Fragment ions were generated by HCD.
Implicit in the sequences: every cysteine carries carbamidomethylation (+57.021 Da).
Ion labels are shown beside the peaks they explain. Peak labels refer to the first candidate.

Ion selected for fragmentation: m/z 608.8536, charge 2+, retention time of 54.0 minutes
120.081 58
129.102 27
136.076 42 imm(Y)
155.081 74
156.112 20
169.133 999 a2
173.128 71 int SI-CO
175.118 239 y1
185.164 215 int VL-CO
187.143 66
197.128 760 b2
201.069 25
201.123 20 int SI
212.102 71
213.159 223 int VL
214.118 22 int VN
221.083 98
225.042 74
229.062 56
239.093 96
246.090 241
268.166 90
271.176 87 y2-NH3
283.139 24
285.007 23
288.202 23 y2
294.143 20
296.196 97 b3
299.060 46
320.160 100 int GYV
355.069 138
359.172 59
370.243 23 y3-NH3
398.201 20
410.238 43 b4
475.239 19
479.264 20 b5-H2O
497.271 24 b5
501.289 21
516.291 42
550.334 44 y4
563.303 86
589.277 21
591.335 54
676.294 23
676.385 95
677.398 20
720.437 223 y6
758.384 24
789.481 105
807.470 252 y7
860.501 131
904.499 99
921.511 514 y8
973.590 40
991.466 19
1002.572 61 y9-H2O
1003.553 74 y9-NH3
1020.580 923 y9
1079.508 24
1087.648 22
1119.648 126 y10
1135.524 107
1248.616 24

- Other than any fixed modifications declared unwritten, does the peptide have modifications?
  No, none.

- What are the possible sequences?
  PVVNSIGYVLR
Confidence: 0.99

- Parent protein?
  Sex comb on midleg-like protein 4 (SCML4, Q8N228), residues 177 to 187.

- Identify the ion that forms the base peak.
  Ion a2 is the peak at m/z 169.133: the first 2 residues (PV), charge 1+, minus CO.

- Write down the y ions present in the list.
  y1, y2, y4, y6, y7, y8, y9 and y10.

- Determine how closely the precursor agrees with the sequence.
  Since the calculated m/z is 608.8561, the error works out to -4.0 ppm.